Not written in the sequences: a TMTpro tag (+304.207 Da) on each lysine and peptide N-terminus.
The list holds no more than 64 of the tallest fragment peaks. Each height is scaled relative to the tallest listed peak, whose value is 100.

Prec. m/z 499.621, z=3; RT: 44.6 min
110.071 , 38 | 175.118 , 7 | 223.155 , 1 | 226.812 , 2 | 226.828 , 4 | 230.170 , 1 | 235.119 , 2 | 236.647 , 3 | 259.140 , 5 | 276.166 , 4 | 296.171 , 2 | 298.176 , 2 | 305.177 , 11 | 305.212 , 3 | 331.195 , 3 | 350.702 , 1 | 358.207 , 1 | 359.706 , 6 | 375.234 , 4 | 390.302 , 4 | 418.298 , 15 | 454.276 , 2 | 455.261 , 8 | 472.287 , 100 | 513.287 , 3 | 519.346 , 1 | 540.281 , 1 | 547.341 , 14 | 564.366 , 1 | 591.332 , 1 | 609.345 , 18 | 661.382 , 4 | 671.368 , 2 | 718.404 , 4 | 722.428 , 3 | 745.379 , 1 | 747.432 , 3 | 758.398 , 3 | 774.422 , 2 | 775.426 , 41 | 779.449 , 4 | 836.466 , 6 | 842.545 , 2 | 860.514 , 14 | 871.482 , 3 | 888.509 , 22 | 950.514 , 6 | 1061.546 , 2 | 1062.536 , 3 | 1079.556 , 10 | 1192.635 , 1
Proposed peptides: {"IENGGLHPVTR": 0.99}
PTMs: only the fixed ones
Elemental formula: C59[13C]7H110N18[15N]2O19
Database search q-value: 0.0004
Neutral mass: 1495.841 Da
Labelled peaks:
imm(H): 110.071
y(1)+: 175.118
int. HP: 235.119
y(4)++: 236.647
y(2)-NH3+: 259.140
y(2)+: 276.166
y(5)-H2O++: 296.171
int. PVT: 298.176
y(5)++: 305.177
tag ion: 305.212
y(3)-NH3+: 358.207
y(3)+: 375.234
a(1)+: 390.302
b(1)+: 418.298
y(4)-H2O+: 454.276
y(4)-NH3+: 455.261
y(4)+: 472.287
b(7)++: 513.287
a(2)+: 519.346
y(10)++: 540.281
b(2)+: 547.341
y(5)-H2O+: 591.332
y(5)+: 609.345
b(3)+: 661.382
b(4)+: 718.404
y(6)+: 722.428
a(5)+: 747.432
b(5)-NH3+: 758.398
b(5)+: 775.426
y(7)+: 779.449
y(8)+: 836.466
a(6)+: 860.514
b(6)-NH3+: 871.482
b(6)+: 888.509
y(9)+: 950.514
y(10)-H2O+: 1061.546
y(10)-NH3+: 1062.536
y(10)+: 1079.556

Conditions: For digestion, trypsin was used. Measured on Orbitrap Fusion Lumos.